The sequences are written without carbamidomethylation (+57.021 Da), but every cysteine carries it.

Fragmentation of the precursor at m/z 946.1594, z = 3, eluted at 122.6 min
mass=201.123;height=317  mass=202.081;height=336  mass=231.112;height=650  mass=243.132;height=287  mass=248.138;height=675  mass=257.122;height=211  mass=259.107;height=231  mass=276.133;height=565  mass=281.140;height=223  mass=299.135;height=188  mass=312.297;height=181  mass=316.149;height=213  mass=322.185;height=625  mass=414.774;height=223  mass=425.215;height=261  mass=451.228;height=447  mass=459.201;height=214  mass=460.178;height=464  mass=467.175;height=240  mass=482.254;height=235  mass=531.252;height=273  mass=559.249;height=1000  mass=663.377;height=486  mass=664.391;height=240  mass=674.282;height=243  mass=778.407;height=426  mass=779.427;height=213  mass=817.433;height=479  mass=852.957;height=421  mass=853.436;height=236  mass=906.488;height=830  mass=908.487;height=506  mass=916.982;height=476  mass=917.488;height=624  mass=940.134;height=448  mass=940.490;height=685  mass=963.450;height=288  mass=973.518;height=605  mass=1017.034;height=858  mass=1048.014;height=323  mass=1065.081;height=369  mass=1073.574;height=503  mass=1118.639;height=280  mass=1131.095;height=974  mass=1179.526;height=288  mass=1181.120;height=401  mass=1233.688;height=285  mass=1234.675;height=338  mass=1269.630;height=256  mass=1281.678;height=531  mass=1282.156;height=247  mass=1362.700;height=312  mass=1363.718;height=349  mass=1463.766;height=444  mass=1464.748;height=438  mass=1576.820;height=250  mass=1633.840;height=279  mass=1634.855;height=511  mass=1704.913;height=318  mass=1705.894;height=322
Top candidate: QFSNVDLSIQAGLTEDLVKDVIEFR (almost certain)
Precursor mass error: -3.2 ppm
Cleavages seen: 18 of 24
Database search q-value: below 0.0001
Protein match: LysR family transcriptional regulator (BATR1942_12635, A0ABM5LZW3)
Neutral mass: 2835.456 Da
Peak annotations: 322.19 y2 | 451.23 y3 | 663.38 y5 | 778.41 y6 | 906.49 y7 | 1118.64 y9 | 1233.69 y10 | 1362.70 y11 | 1463.77 y12 | 1576.82 y13 | 1633.84 y14 | 817.43 y14++ | 1704.91 y15 | 852.96 y15++ | 916.98 y16++ | 973.52 y17++ | 1017.03 y18++ | 1073.57 y19++ | 1131.10 y20++ | 276.13 b2 | 908.49 y16-NH3++ | 1065.08 y19-NH3++ | 259.11 b2-NH3 | 459.20 b4-H2O | 460.18 b4-NH3 | 559.25 b5-NH3 | 674.28 b6-NH3 | 248.14 a2 | 940.13 precursor-H2O+++ | 940.49 precursor-NH3+++ | 201.12 LS internal | 202.08 SN internal | 243.13 IE internal | 257.12 QAG internal | 316.15 DLS internal | 917.49 y16++ isotope | 1634.86 y14 isotope

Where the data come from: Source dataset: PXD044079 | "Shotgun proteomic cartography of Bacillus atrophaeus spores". The specimen is from Bacillus atrophaeus ATCC 9372. Experimental condition: strain: ATCC 9372; material: spores; extract: SDS-PAGE single band, trypsin digest. The enzyme used for digestion was trypsin. The mass spectrometer used for acquisition was Q Exactive HF.